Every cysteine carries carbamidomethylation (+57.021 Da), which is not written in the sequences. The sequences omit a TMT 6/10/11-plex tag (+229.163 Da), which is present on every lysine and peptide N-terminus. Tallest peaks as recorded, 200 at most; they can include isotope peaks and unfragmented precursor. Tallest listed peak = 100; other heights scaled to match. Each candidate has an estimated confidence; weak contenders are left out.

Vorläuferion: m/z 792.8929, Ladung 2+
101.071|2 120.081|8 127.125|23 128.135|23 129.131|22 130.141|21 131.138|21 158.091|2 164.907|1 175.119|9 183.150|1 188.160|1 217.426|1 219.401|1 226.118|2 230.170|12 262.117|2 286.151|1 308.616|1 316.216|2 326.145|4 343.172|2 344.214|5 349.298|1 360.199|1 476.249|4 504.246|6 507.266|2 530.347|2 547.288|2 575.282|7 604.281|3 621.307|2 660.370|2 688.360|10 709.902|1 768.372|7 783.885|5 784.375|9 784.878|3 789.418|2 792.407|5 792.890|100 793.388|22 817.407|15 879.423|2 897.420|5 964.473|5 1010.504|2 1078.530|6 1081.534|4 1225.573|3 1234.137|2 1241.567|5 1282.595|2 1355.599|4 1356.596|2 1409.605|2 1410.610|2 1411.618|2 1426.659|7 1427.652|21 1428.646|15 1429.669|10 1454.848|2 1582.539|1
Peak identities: 792.890 = precursor²⁺, 128.135 = reporter, 127.125 = reporter, 129.131 = reporter, 793.388 = precursor²⁺ isotope, 131.138 = reporter, 130.141 = reporter, 817.407 = b5, 230.170 = whole tag, 688.360 = b4, 784.375 = precursor-NH3²⁺, 175.119 = y1, 120.081 = immonium F, 575.282 = b3, 768.372 = y6, 504.246 = b2, 1078.530 = b7, 783.885 = precursor-H2O²⁺, 344.214 = b1, 964.473 = b6, 1241.567 = y10, 897.420 = y7, 1081.534 = y9, 476.249 = a2, 604.281 = y5-NH3, 784.878 = precursor-NH3²⁺ isotope, 1225.573 = b8, 547.288 = a3, 101.071 = immonium Q, 660.370 = a4, 507.266 = y4, 1010.504 = y8, 343.172 = y3-NH3, 1282.595 = b9, 316.216 = a1, 879.423 = y7-H2O, 158.091 = y1-NH3, 262.117 = int FN, 621.307 = y5, 360.199 = y3, 286.151 = y2-NH3
Candidate sequences:
#1 NCAIEFNFGQR - confident
Modifications: only the fixed ones; Chemical formula: C66[13C]4H106N19[15N]O20S; Error: -0.3 ppm; Share of listed intensity explained: 80%; Bond coverage: 10 of 10; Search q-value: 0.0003; Protein: Heteroous nuclear ribonucleoprotein U like 1 (HNRNPUL1, A0A8V0Y631); Position in protein: 471-481

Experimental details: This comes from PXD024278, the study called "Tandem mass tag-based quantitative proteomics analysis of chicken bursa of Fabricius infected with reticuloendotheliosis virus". The sample was obtained from Gallus gallus. The sample: strain: specific-pathogen-free chicken; material: bursa of Fabricius; fraction: 8. Protease for the digest: trypsin. Acquisition: HCD on Q Exactive Plus.